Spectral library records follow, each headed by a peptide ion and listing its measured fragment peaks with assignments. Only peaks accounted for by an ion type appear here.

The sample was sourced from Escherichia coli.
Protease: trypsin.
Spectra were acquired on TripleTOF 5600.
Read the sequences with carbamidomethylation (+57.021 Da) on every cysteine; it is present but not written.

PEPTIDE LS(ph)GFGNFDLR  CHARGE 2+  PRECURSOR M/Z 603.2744
281.087:9 <b2>
288.204:61 <y2>
550.309:17 <y4>
554.281:100 <parent-H3PO4 2+>
664.351:13 <y5>
704.351:9 <y6-NH3>
721.371:43 <y6>
868.444:27 <y7>
994.495:10 <y9-H3PO4>
1092.456:9 <y9>
ID confidence: near certain, 99%